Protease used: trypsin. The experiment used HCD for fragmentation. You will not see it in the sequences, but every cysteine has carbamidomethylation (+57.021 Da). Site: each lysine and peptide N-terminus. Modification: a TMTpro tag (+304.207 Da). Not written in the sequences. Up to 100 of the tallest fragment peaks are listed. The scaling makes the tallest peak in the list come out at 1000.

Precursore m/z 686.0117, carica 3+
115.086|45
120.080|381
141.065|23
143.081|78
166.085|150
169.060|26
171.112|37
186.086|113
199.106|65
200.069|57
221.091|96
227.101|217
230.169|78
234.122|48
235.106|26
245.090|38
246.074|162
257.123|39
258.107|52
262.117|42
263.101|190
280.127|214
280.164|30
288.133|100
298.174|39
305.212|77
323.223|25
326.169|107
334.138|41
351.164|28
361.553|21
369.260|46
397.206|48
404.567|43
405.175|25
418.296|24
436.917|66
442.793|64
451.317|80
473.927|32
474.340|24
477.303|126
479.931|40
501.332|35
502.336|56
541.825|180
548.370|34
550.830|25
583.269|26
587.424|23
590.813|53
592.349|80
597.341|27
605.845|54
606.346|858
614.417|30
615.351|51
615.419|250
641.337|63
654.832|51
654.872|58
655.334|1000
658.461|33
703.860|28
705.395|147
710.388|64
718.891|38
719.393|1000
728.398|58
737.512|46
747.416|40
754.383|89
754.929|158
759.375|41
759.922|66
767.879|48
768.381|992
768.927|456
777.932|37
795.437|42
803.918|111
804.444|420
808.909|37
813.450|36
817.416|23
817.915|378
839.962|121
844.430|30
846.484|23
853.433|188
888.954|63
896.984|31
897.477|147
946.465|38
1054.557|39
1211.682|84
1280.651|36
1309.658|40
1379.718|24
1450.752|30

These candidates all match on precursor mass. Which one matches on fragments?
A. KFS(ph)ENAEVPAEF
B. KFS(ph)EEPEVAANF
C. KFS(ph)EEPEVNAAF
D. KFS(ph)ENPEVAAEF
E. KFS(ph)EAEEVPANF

KFS(ph)EEPEVAANF, choice B. Matches (b and y ions) = 5 for A, 14 for B, 10 for C, 5 for D and 9 for E.

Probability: 0.99
Ion assignments:
  115.086 int AA-CO
  120.080 imm F
  143.081 int AA
  166.085 y1+
  171.112 int VA
  186.086 int AN
  199.106 int EP-CO
  227.101 int EP
  257.123 int AAN
  262.117 y2-H2O+
  263.101 y2-NH3+
  280.127 y2+
  305.212 tag ion
  326.169 int PEV
  334.138 y3-NH3+
  351.164 y3+
  369.260 b1++
  397.206 int PEVA
  405.175 y4-NH3+
  442.793 b2++
  477.303 b3-H3PO4++
  541.825 b4-H3PO4++
  590.813 b4++
  606.346 b5-H3PO4++
  654.872 b6-H3PO4++
  655.334 b5++
  703.860 b6++
  719.393 b7-H3PO4++
  737.512 b1+
  759.375 b7-H2O++
  768.381 b7++
  768.927 b8-H3PO4++
  804.444 b9-H3PO4++
  808.909 b8-H2O++
  817.915 b8++
  839.962 b10-H3PO4++
  844.430 b9-H2O++
  853.433 b9++
  888.954 b10++
  896.984 b11-H3PO4++
  1211.682 b5-H3PO4+
  1309.658 b5+